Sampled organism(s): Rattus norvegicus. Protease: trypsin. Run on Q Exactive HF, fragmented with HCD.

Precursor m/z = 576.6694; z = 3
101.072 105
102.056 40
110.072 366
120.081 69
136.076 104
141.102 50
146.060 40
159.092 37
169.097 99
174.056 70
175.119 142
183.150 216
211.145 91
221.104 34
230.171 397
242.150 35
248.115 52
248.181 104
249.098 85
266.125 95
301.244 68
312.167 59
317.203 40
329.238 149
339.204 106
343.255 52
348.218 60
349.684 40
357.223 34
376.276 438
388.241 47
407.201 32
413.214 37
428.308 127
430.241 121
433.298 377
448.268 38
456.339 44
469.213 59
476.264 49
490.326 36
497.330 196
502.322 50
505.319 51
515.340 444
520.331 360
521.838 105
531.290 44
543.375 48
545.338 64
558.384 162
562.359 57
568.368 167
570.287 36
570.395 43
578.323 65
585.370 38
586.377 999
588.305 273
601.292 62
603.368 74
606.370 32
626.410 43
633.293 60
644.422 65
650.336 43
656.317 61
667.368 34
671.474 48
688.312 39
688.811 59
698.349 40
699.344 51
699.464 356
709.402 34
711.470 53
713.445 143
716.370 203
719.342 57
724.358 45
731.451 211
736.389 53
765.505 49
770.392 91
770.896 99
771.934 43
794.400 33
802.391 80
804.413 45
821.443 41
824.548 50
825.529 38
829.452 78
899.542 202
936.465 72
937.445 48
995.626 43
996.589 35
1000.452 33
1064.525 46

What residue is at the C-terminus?
That is arginine (R).

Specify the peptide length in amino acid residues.
It contains 15 residues.

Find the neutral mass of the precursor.
By the relation M = (m/z − 1.00728) × 3, M is 1726.986 Da.

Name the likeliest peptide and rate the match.
1) [+229.1629]-LLSTSPALQGTPASR (confident)

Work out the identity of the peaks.
175.119,y1
430.241,y4
531.290,y5
716.370,y7
829.452,y8
343.255,b1
456.339,b2
543.375,b3
644.422,b4
731.451,b5
899.542,b7
413.214,y4-NH3
699.344,y7-NH3
349.684,y7-H2O++
626.410,b4-H2O
713.445,b5-H2O
101.072,immonium Q
230.171,intact tag